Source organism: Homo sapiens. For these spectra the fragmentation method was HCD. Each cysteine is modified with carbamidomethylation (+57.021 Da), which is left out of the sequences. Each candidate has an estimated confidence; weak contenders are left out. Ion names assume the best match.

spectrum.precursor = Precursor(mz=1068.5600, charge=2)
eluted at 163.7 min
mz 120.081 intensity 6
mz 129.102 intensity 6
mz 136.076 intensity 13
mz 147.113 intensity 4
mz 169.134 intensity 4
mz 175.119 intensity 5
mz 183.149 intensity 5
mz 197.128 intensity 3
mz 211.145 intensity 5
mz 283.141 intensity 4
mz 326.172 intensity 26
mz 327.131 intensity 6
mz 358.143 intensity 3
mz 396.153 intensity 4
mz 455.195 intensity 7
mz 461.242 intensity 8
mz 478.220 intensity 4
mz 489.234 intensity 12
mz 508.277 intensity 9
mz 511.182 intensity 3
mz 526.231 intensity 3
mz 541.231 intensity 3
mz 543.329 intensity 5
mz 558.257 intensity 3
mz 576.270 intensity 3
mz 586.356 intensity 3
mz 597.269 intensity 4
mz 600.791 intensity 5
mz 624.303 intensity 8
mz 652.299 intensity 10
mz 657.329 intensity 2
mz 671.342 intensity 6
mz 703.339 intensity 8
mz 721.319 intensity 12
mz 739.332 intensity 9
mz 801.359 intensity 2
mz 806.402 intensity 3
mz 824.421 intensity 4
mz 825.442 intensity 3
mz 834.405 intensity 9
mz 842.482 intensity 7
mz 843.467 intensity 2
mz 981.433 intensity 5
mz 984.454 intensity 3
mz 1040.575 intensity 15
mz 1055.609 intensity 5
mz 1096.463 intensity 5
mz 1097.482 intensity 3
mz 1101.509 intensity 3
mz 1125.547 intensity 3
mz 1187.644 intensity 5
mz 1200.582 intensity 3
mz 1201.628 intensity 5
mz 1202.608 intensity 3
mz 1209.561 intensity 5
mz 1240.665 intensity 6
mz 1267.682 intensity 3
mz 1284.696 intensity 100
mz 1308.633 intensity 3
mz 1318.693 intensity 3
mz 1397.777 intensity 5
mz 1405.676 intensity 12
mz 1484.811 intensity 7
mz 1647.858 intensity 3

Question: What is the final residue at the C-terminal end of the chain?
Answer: It is arginine (R).

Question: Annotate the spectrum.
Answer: y1 175.119 | y5 543.329 | y8 842.482 | y10 1040.575 | y11 1187.644 | y12 1284.696 | y13 1397.777 | y14 1484.811 | b2 211.145 | b3 326.172 | b4 489.234 | b5 652.299 | b6 739.332 | y8-17 825.442 | b6-18 721.319 | b7-18 834.405 | a2 183.149 | a4 461.242 | a5 624.303 | imm(F) 120.081 | imm(Y) 136.076

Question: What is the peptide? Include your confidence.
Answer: PLDYYSIPFPTPTTPLTGR
Match confidence: 0.90